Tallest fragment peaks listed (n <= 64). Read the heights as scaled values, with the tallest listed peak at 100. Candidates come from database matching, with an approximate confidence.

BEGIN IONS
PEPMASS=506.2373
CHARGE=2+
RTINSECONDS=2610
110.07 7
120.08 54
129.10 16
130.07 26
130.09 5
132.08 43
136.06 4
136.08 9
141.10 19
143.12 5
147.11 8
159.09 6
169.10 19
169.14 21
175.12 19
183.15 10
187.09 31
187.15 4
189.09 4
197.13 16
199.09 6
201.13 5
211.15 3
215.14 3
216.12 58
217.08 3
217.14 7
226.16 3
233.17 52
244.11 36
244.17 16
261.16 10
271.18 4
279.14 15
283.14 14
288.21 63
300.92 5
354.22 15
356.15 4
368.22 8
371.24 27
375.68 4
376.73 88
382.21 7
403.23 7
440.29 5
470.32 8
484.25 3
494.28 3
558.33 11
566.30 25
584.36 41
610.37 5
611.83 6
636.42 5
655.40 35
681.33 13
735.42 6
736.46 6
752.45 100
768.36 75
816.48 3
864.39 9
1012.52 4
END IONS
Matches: {"GWSDYDLR": "99%"}
PTMs: none
Formula: C45H62N12O15
Monoisotopic mass: 1010.4458 Da
Mass error: +14.1 ppm
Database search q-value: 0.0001
Measured neutral mass: 1010.460 Da
What each peak is:
- immonium Y, 136.08
- immonium W, 159.09
- y1, 175.12
- a2, 216.12
- b2, 244.11
- y2-NH3, 271.18
- y2, 288.21
- y6-H2O²⁺, 375.68
- y3, 403.23
- y4, 566.30
- y5, 681.33
- y6, 768.36

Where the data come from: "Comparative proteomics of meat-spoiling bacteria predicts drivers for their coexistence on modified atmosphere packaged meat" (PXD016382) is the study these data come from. Sample conditions: material: bacterial cells; medium: meat simulation medium; time: exponential growth phase. Proteolysis: trypsin. Measured on Q Exactive HF-X (HCD).